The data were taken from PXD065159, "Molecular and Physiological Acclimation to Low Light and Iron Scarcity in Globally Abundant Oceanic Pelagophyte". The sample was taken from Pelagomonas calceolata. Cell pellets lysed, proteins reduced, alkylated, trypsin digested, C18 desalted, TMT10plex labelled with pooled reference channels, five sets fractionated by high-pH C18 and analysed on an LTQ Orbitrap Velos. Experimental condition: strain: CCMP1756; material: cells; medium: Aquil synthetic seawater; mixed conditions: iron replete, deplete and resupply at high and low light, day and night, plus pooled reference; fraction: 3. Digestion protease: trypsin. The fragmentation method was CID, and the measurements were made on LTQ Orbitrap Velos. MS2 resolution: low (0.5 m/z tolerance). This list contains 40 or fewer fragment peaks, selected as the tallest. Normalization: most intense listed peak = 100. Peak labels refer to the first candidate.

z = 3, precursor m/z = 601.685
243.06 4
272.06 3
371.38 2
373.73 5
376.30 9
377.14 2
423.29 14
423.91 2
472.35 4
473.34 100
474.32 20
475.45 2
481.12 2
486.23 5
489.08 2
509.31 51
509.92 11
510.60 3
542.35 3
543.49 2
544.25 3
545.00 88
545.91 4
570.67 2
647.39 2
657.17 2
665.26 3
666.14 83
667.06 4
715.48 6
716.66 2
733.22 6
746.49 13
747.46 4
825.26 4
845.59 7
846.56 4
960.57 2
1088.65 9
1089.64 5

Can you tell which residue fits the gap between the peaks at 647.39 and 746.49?
The two peaks differ by 99.10; this matches valine (V), residue mass 99.07.

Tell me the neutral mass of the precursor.
Result 1802.033 Da; calc: (m/z − 1.00728) × 3.

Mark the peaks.
y2 (473.34), b9²⁺ (545.00), b11²⁺ (666.14), b8²⁺ (509.31), y2+i (474.32), b6²⁺ (423.29), b5 (746.49), y1 (376.30), b9 (1088.65), b6 (845.59), y4 (715.48), b9+i (1089.64), b5+i (747.46), b6+i (846.56), b4 (647.39), y4+i (716.66), b7 (960.57)

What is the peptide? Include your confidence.
(tmt)-FAQAVVDGALEPK(tmt)
Probability: 99%
Other possibilities: none in contention